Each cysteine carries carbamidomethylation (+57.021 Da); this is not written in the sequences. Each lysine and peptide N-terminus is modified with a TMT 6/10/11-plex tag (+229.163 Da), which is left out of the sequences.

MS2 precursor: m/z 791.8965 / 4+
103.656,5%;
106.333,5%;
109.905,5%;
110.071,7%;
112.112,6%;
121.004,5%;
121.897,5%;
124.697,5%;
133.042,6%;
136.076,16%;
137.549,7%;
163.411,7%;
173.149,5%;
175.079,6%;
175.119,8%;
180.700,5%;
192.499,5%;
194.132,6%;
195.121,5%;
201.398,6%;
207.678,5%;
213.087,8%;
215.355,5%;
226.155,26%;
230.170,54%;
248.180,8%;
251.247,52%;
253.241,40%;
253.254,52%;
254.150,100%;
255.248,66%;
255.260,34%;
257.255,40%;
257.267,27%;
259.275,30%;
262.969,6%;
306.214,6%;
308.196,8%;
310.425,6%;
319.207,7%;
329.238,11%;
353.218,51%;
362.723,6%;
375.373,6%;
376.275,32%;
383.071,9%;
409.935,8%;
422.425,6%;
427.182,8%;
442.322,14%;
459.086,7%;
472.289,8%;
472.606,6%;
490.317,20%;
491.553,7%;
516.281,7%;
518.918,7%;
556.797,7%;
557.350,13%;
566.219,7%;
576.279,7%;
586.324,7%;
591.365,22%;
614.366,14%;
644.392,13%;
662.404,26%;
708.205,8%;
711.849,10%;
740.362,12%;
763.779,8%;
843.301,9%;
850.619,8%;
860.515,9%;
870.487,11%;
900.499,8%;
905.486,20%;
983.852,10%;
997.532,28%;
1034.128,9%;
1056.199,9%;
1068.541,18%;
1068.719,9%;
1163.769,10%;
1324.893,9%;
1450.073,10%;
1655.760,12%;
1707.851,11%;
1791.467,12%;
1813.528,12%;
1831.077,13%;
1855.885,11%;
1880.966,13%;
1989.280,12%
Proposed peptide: VIN[+0.9840]GQQQTIDSSSSNYNTPTVNNPSLR
Match probability: 0.90
Formula: C129[13C]4H215N38[15N]O50; Monoisotopic mass: 3163.5585 Da; Mass error: -0.5 ppm; Matched intensity: 14%; Bonds covered: 10 of 26; Neutral mass: 3163.557 Da
Annotation:
- whole tag, 230.170
- y9+, 997.532
- Imm-Y, 136.076
- b2+, 442.322
- b4+, 614.366
- b3+, 557.350
- b1+, 329.238
- b6+, 870.487
- y4+, 472.289
- y1+, 175.119
- y8+, 900.499
- y5+, 586.324

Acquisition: This one is from Mytilus galloprovincialis. Experimental condition: material: oocytes; multiplexed conditions: seawater control, DMSO 1.5 M, ethylene glycol 1.5 M, each cryoprotectant with flash freezing or monitored slow freezing; fraction: 3. Protease: trypsin. MS used: LTQ Orbitrap Elite.